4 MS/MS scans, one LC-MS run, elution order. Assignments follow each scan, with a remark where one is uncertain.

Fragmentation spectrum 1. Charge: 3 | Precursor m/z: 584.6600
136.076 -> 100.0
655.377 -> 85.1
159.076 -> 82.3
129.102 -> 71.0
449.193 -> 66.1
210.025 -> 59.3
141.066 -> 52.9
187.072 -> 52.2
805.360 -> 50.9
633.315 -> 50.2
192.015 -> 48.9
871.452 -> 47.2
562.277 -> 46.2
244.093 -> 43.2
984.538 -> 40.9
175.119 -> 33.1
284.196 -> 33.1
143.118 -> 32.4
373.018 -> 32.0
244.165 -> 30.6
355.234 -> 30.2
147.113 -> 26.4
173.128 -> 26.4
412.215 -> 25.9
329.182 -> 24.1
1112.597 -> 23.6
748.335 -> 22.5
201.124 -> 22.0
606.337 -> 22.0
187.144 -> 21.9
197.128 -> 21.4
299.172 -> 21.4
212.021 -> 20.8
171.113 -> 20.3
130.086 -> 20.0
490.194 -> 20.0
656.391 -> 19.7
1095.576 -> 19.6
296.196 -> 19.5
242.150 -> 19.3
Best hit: GEGLLAVQITDPEGKPK
Probability: 90%
Cleavages seen: 9 of 16 | Protein match: Filamin-A (FLNA, P21333)
Peak annotations:
ion	m/z
y1-H2O+	129.102
y1-NH3+	130.086
y1+	147.113
a2+	159.076
b2+	187.072
b3+	244.093
y2+	244.165
int. GLL	284.196
int. AVQ	299.172
y3-NH3+	355.234
y11++	606.337
y6+	655.377
y8+	871.452
y9+	984.538
y10-NH3+	1095.576
y10+	1112.597

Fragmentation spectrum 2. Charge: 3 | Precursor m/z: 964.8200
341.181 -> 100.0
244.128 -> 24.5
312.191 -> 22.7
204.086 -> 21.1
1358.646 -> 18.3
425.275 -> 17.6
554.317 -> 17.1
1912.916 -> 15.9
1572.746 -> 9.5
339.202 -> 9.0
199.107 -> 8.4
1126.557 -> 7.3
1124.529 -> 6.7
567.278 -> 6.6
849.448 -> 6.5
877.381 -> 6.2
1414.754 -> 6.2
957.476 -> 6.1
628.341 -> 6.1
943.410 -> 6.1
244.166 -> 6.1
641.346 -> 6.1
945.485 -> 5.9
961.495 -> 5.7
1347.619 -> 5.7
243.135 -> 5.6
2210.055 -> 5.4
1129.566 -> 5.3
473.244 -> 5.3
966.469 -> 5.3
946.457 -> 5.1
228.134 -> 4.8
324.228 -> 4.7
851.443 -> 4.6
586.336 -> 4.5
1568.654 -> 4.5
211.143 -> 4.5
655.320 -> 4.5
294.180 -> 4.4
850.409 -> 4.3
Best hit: TPILESPLQ[Deamidated]PSELQPHYVASHPEPPAG
Probability: 75%
Other possibilities: TPILESPLQPSELQPHYVASHPEPPAG at M+1 (prob. 10%)
Protein match: Latent-transforming growth factor beta-binding protein 2 (LTBP2, Q14767)
Peak annotations, taking the likeliest candidate:
ion	m/z
b2+	199.107
int. PI	211.143
int. LE	243.135
y3+	244.128
b3-H2O+	294.180
b3+	312.191
int. PIL	324.228
int. LQP	339.202
y4+	341.181
b4+	425.275
b5+	554.317
y6+	567.278
b6+	641.346
int. PHYVAS	655.320
b17-H2O++	957.476
y11+	1124.529
y21++	1126.557
y13+	1358.646
y18+	1912.916

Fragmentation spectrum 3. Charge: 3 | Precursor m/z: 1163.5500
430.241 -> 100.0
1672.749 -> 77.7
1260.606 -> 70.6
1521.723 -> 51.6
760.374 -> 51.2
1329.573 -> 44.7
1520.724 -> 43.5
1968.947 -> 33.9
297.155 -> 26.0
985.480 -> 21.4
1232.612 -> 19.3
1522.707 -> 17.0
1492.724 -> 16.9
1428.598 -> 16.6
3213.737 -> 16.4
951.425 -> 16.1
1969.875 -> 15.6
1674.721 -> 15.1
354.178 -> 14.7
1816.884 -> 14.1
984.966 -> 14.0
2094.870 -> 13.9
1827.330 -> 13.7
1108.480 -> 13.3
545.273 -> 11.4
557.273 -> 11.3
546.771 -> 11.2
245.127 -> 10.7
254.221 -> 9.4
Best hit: RQQPSYPQQFPYPQAPFVSQYENYDPASR
Probability: 90%
Cleavages seen: 10 of 28 | Protein match: Lysyl oxidase homolog 1 (LOXL1, Q08397)
Peak annotations:
ion	m/z
y2-NH3+	245.127
int. PQA	297.155
int. QQP	354.178
y4+	430.241
y5+	545.273
b9++	557.273
b6+	760.374
y8+	951.425
y17++	984.966
b8+	985.480
a10+	1232.612
b10+	1260.606
y11+	1329.573
b12+	1520.724
b12+ isotope	1521.723
y14+	1672.749
b15+	1816.884
y17+	1968.947

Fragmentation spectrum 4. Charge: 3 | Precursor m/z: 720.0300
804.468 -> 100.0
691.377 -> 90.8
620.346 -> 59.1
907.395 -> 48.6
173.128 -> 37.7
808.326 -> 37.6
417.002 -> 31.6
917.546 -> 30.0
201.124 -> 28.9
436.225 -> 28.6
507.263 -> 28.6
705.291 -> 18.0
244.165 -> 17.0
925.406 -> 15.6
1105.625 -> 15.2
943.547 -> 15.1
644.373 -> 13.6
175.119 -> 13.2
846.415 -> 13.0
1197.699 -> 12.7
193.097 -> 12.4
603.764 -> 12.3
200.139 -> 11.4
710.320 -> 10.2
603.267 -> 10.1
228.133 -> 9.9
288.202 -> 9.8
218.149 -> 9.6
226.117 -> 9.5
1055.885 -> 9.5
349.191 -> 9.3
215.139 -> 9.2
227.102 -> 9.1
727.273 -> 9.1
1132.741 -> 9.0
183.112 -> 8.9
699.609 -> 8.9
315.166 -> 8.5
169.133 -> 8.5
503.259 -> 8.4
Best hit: EN[Deamidated]TNHTQVQSTLLALASMAK
Probability: 45%
Other possibilities: ENTN[Deamidated]HTQVQSTLLALASMAK (prob. 40%); ENTNHTQ[Deamidated]VQSTLLALASMAK (prob. 15%)
The peaks do not settle the modification site.
Protein match: Calponin-1 (CNN1, P51911)
Peak annotations, taking the likeliest candidate:
ion	m/z
y2-H2O+	200.139
y2-NH3+	201.124
int. TL	215.139
y2+	218.149
int. QV	228.133
int. VQS	315.166
y3+	349.191
y4+	436.225
y5+	507.263
y6+	620.346
y7+	691.377
y8+	804.468
b7-H2O+	808.326
b8-H2O+	907.395
y9+	917.546
b8+	925.406
y11+	1105.625

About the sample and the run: Sample origin: Homo sapiens. The sample: material: saphenous vein tissue; clinical group: normal saphenous vein; extract: 4 M guanidine hydrochloride extract. Fragmentation used: HCD.